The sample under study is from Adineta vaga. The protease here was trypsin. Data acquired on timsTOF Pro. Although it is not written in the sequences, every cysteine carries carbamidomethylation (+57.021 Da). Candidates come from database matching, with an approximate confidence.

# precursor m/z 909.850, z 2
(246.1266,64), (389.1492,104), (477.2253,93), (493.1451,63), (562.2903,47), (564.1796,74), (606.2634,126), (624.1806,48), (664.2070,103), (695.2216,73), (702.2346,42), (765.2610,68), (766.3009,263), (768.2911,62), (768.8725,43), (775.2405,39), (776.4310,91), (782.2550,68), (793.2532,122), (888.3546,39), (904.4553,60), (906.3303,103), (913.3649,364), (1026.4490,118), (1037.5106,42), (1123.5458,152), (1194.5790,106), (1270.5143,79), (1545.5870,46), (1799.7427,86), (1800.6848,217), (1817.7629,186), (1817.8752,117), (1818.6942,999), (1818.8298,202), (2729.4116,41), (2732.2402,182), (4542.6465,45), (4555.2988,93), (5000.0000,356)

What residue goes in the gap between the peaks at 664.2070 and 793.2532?
Observed difference: 129.0462. Matching residue: glutamate (E). Residue mass: 129.0426.

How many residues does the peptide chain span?
14 residues in total.

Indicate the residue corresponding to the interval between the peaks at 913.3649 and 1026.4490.
Here the gap is 113.0841, a match for leucine or isoleucine (L/I) with its residue mass of 113.0841.

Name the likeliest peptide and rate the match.
CLDCDELFCEACAR
Confidence in the match: confident, 99%

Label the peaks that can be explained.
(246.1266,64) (a2), (389.1492,104) (b3), (477.2253,93) (y4), (493.1451,63) (?), (562.2903,47) (?), (564.1796,74) (?), (606.2634,126) (y5), (624.1806,48) (?), (664.2070,103) (b5), (695.2216,73) (?), (702.2346,42) (?), (765.2610,68) (?), (766.3009,263) (y6), (768.2911,62) (?), (768.8725,43) (?), (775.2405,39) (b6-H2O), (776.4310,91) (?), (782.2550,68) (?), (793.2532,122) (b6), (888.3546,39) (?), (904.4553,60) (?), (906.3303,103) (b7), (913.3649,364) (y7), (1026.4490,118) (y8), (1037.5106,42) (?), (1123.5458,152) (?), (1194.5790,106) (?), (1270.5143,79) (y10), (1545.5870,46) (y12), (1799.7427,86) (?), (1800.6848,217) (?), (1817.7629,186) (?), (1817.8752,117) (?), (1818.6942,999) (p), (1818.8298,202) (?), (2729.4116,41) (?), (2732.2402,182) (?), (4542.6465,45) (?), (4555.2988,93) (?), (5000.0000,356) (?)